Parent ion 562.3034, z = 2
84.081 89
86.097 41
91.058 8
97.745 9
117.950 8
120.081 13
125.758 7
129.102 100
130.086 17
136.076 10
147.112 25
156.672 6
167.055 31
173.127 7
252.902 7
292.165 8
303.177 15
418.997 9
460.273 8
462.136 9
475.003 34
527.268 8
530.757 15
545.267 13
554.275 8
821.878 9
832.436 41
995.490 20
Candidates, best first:
- KYGISDEALK (strong)
Modifications: none; Calculated mass: 1122.5921 Da; Matched intensity: 63%; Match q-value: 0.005; Precursor neutral mass: 1122.592 Da; Order taken from the database: G3-D6, E7-L9
Explained peaks:
| m/z | ion |
|---|---|
| 84.081 | imm K-NH3 |
| 86.097 | imm L/I |
| 129.102 | y1-H2O |
| 130.086 | y1-NH3 |
| 136.076 | imm Y |
| 147.112 | y1 |
| 292.165 | b2 |
| 460.273 | y4 |
| 832.436 | y8 |
| 995.490 | y9 |

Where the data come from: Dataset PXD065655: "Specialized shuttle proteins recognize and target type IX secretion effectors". This one is from Flavobacterium johnsoniae. Sample details: strain: CJ1827 (streptomycin-resistant derivative of ATCC 17061); material: cell lysate; medium: Casitone Yeast Extract (CYE); extract: anti-GFP co-immunoprecipitation after DSSO cross-linking. Proteolysis was carried out with trypsin. Mass spectrometer: Q Exactive Plus. These are deconvoluted peaks, so an ion of higher charge, the precursor included, can appear at its 1+ m/z.